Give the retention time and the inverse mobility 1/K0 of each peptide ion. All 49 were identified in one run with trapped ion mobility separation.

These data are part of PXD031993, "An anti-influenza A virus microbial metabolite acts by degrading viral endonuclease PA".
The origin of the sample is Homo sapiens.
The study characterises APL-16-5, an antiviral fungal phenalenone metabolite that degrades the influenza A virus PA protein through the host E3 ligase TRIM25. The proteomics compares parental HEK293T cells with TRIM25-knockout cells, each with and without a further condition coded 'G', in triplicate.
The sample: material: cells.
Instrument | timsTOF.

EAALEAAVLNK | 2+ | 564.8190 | 39.4 min | 0.906
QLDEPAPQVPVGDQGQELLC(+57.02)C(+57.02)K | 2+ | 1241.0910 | 55.2 min | 1.297
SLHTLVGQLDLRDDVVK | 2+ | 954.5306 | 54.4 min | 1.222
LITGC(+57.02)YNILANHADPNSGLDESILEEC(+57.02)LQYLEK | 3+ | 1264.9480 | 84.5 min | 1.152
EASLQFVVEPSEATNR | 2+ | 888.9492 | 53.2 min | 1.087
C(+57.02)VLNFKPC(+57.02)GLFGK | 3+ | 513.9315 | 60.2 min | 0.800
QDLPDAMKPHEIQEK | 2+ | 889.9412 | 25.2 min | 1.107
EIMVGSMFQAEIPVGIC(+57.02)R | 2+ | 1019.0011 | 81.6 min | 1.144
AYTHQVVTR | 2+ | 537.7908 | 7.9 min | 0.891
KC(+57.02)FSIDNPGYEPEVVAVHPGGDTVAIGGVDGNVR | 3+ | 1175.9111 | 58.8 min | 1.112
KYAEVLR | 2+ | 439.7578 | 12.6 min | 0.823
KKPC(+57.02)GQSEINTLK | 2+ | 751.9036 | 8.4 min | 1.006
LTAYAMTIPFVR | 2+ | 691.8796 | 76.3 min | 0.991
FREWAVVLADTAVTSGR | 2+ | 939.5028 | 65.9 min | 1.163
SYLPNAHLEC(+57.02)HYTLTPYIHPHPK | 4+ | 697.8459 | 43.0 min | 0.981
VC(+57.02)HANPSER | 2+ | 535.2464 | 6.6 min | 0.860
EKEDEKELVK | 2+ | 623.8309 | 7.5 min | 0.939
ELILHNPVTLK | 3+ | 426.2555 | 45.5 min | 0.771
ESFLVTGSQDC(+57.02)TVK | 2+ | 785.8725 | 38.4 min | 1.033
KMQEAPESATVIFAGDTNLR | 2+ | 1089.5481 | 51.3 min | 1.234
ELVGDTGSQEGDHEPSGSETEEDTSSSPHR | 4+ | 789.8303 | 15.0 min | 1.000
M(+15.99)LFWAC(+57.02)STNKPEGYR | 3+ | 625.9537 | 42.4 min | 0.830
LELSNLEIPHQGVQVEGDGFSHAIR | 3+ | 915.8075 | 60.4 min | 1.150
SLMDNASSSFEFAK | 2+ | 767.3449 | 55.3 min | 1.029
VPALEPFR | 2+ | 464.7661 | 45.2 min | 0.823
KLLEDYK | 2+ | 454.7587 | 15.3 min | 0.837
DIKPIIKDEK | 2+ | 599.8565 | 15.5 min | 0.960
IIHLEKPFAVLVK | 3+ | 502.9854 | 54.0 min | 0.895
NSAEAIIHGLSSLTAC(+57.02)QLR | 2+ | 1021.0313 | 72.4 min | 1.264
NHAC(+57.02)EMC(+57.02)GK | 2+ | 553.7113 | 6.6 min | 0.878
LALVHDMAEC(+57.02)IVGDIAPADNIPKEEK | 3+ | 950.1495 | 71.3 min | 1.039
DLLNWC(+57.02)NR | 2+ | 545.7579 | 52.2 min | 0.870
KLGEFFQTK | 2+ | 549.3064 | 32.6 min | 0.894
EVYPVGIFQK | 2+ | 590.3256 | 55.3 min | 0.904
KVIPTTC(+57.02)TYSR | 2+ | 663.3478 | 14.7 min | 0.964
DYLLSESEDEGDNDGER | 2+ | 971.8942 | 35.8 min | 1.124
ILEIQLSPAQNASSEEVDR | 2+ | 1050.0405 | 55.3 min | 1.184
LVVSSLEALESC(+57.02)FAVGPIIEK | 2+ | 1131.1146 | 87.4 min | 1.264
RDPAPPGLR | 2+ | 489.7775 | 13.4 min | 0.814
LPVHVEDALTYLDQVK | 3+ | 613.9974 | 72.0 min | 0.903
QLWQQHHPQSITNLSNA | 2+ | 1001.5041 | 36.9 min | 1.188
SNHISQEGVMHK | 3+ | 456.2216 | 7.7 min | 0.760
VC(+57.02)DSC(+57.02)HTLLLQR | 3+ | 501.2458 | 28.2 min | 0.821
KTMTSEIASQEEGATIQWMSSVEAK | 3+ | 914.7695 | 65.8 min | 1.009
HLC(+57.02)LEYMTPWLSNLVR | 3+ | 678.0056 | 83.7 min | 0.954
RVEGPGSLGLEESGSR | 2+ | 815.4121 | 26.1 min | 1.045
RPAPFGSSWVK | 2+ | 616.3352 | 34.6 min | 0.935
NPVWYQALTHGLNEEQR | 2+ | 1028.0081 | 62.4 min | 1.232
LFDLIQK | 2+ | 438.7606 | 52.3 min | 0.805